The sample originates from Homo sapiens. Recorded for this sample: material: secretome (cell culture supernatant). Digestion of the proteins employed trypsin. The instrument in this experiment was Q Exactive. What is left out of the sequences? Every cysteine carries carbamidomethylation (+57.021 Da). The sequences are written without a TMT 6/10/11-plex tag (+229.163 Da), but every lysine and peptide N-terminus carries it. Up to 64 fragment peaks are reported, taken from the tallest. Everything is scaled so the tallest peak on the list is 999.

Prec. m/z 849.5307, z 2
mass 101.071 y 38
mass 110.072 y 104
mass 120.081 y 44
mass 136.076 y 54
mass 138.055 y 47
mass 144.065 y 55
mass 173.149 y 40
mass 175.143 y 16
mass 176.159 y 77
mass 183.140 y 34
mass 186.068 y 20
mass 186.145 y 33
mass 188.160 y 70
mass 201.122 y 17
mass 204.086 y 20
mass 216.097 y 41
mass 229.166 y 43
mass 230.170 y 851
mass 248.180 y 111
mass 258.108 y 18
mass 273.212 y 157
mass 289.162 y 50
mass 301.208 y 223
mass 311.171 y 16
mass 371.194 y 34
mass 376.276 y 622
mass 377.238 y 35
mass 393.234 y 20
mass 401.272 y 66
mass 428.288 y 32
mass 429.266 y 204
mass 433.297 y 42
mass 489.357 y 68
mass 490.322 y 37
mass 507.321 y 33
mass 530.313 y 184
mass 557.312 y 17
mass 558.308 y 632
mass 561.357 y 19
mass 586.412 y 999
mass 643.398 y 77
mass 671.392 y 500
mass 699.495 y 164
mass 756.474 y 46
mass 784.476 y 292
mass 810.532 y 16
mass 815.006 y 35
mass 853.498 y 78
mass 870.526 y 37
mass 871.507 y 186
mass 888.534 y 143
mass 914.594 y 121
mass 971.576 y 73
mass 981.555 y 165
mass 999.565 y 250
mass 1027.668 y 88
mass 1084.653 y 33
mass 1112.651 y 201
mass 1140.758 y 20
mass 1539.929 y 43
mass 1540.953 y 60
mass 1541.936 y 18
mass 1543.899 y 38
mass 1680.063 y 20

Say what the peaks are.
586.412	y3
230.170	whole tag
558.308	b3
376.276	y1
671.392	b4
784.476	b5
999.565	b7
301.208	b1
429.266	b2
1112.651	b8
871.507	b6
530.313	a3
981.555	b7-18
699.495	y4
273.212	a1
914.594	y6
1027.668	y7
853.498	b6-18
643.398	a4
971.576	a7
489.357	y2
401.272	a2
216.097	SQ internal
101.071	imm. Q
371.194	QEI internal
1084.653	a8
1140.758	y8
258.108	QE internal
201.122	LS internal
810.532	y5-17

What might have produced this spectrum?
AQEILSQLPIK - 0.99

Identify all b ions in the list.
b1, b2, b3, b4, b5, b6, b7 and b8.

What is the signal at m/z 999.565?
m/z: 999.565 | Ion: b7 | Description: the first 7 residues (AQEILSQ), charge 1+

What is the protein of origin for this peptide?
Glutaredoxin-1 (GLRX, P35754), residues 29 to 39.